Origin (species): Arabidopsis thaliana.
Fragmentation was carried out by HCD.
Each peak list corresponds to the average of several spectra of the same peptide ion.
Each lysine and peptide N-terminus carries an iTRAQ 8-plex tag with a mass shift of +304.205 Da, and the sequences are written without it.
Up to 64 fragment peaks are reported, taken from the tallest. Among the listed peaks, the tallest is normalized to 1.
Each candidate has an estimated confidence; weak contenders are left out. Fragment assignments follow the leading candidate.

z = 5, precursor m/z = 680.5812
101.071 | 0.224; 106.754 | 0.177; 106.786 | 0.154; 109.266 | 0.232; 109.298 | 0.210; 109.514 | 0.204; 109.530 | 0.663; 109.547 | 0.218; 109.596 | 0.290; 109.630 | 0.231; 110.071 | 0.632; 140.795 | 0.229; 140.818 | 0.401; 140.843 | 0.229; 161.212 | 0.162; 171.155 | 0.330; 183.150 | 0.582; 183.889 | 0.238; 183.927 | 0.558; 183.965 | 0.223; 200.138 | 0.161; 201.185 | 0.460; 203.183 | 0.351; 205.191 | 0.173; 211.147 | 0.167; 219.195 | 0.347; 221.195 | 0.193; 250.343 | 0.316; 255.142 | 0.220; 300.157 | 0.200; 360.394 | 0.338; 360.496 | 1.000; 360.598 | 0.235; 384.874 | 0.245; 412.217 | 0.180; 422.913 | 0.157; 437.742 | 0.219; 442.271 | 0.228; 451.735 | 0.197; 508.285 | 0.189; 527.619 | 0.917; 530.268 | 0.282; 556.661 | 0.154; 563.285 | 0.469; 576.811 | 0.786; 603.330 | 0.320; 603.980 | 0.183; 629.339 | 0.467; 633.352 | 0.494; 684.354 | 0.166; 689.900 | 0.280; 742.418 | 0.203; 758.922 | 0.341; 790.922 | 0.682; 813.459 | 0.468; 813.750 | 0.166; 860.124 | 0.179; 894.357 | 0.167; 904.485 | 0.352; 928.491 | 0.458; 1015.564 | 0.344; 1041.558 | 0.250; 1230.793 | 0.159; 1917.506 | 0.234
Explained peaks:
530.268 y_5
629.339 y_6 +V
742.418 y_7 +I
813.459 y_8 +A
928.491 y_9 +D
1041.558 y_10 +I
442.271 b_1 +H
451.735 b_5^2
1015.564 b_6 +I
508.285 b_6^2
576.811 b_7^2 +H
384.874 b_7^3
633.352 b_8^2 +L
689.900 b_9^2 +L
790.922 b_11^2 +SD
527.619 b_11^3
904.485 b_13^2 +LN
603.330 b_13^3
255.142 y_2-NH3
300.157 internal IDA
101.071 Imm-Q
110.071 Imm-H
Best hit: HAM(+15.99)EIIHLLSDLNPIQVIIDAIVNSGPR
Posterior probability: 99%
Modified residues: oxidation on M3
Theoretical neutral mass: 3397.8699 Da
Explained intensity: 42%
Backbone bonds with an ion: 14 of 27
Residues the ladder does not order: A2-I5, S10-D11, L12-N13, P14-I18, N24-R28